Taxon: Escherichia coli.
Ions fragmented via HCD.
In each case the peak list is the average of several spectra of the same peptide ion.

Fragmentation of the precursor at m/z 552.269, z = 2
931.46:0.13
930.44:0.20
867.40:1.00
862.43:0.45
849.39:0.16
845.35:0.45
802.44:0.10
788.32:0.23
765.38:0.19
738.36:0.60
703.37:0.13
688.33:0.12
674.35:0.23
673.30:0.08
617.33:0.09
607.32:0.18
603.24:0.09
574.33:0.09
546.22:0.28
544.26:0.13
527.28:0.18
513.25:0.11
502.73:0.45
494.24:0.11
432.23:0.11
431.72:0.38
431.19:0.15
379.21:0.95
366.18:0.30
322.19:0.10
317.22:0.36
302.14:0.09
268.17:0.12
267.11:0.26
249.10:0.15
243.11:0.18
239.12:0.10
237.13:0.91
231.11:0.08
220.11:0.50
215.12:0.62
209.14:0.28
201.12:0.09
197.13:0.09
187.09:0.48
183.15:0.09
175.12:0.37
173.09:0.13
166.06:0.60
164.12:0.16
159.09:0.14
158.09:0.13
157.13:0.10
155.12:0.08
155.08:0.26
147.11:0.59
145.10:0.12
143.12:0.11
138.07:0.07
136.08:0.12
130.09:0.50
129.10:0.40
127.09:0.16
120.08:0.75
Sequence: VHEMLDGFR (confident, 99%)
Modifications: none
Monoisotopic mass: 1102.5230 Da
Bond coverage: 8 of 8
Source protein: DNA protection during starvation protein (dps, P0ABT2)
Protein positions: 62-70
Order not shown by the fragments: none
Ion assignments: 120.08 imm(F) | 158.09 y1-NH3 | 175.12 y1 | 209.14 a2 | 237.13 b2 | 322.19 y2 | 366.18 b3 | 379.21 y3 | 494.24 y4 | 502.73 y8²⁺ | 607.32 y5 | 738.36 y6 | 849.39 y7-H2O | 867.40 y7